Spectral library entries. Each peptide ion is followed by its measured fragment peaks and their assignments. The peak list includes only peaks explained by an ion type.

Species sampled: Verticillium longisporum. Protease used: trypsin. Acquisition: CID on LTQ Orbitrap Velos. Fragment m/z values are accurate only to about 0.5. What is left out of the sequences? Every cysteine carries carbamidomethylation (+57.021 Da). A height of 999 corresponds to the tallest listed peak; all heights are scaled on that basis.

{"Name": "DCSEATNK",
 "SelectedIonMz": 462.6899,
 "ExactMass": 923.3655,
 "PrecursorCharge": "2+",
 "moz": [259.2, 276.1, 316.3, 362.4, 405.6, 433.4, 453.7, 562.4, 649.5, 650.5],
 "int": [80, 359, 195, 87, 50, 151, 421, 179, 999, 169],
 "ann": ["b2-NH3", "b2", "y6-H2O²⁺", "y3", "y7²⁺", "y4", "parent-H2O²⁺", "y5", "y6", "y6 iso1"]}
ID confidence: 99%

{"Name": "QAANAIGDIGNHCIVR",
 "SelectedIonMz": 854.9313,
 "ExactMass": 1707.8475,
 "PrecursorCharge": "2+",
 "moz": [439.3, 547.4, 684.3, 720.2, 755.8, 837.5, 968.6, 969.7, 1140.6],
 "int": [535, 299, 162, 241, 202, 966, 999, 643, 593],
 "ann": ["b5-NH3", "y4", "y5", "y13²⁺", "y14²⁺", "y7-H2O or b9-NH3", "y8", "y8 iso1", "y10"]}
ID confidence: 99%

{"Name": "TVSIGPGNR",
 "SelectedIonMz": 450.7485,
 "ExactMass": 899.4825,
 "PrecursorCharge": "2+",
 "moz": [173.1, 201.1, 288.2, 350.8, 441.8, 443.3, 444.2, 500.4, 613.4, 700.4],
 "int": [181, 161, 32, 157, 379, 153, 20, 376, 103, 999],
 "ann": ["a2", "b2", "b3", "y7²⁺", "parent-H2O²⁺", "y4", "y4 iso1", "y5", "y6", "y7"]}
ID confidence: 99%

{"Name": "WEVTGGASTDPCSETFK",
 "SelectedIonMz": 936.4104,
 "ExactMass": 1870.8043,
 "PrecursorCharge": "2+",
 "moz": [316.1, 415.1, 416.2, 524.4, 602.4, 611.2, 612.4, 630.3, 631.5, 673.3, 683.3, 684.4, 701.2, 702.4, 770.3, 779.1, 788.3, 868.4, 869.4, 871.3, 872.4, 889.3, 927.4, 983.5, 984.5, 986.4, 987.4, 1004.4, 1005.5, 1084.5, 1085.5, 1153.4, 1171.5, 1172.6, 1242.6, 1299.5, 1300.6, 1339.6, 1356.4, 1457.5, 1458.6, 1477.4, 1556.6, 1557.6, 1707.5, 1708.7, 1725.6],
 "int": [78, 119, 22, 30, 32, 44, 52, 37, 19, 38, 148, 68, 203, 48, 153, 335, 51, 999, 267, 73, 24, 75, 66, 376, 123, 131, 52, 462, 124, 312, 111, 24, 833, 251, 142, 151, 76, 23, 279, 367, 235, 43, 66, 39, 25, 17, 32],
 "ann": ["b2", "b3", "b3 iso1", "y4", "a6", "y5", "b6-H2O", "b6", "b6 iso1", "a7", "b7-H2O", "b7-H2O iso1", "b7", "b7 iso1", "b8-H2O", "y15²⁺", "b8", "y7", "y7 iso1", "b9-H2O", "b9-H2O iso1", "b9", "parent-H2O²⁺", "y8", "y8 iso1", "b10-H2O", "b10-H2O iso1", "b10", "b10 iso1", "y9", "y9 iso1", "y10-H2O", "y10", "y10 iso1", "y11", "y12", "y12 iso1", "y13-NH3", "y13", "y14", "y14 iso1", "b14", "y15", "y15 iso1", "b16-H2O", "b16-H2O iso1", "b16"]}
ID confidence: 99%

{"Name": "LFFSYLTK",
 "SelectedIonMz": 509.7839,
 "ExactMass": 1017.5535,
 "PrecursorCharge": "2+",
 "moz": [233.2, 261.0, 361.2, 500.7, 524.4, 611.5, 758.4, 759.4, 905.5],
 "int": [164, 221, 21, 56, 20, 93, 999, 19, 45],
 "ann": ["a2", "b2", "y3", "parent-H2O²⁺", "y4", "y5", "y6", "y6 iso1", "y7"]}
ID confidence: 99%

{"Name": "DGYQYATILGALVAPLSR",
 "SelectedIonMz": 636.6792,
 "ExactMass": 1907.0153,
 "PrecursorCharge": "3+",
 "moz": [464.3, 472.5, 543.5, 577.2, 627.5, 683.3, 718.7, 1266.7],
 "int": [38, 780, 597, 121, 198, 674, 999, 77],
 "ann": ["b4", "y4", "y5", "b11²⁺", "b5", "b13²⁺", "b14²⁺", "b12"]}
ID confidence: 99%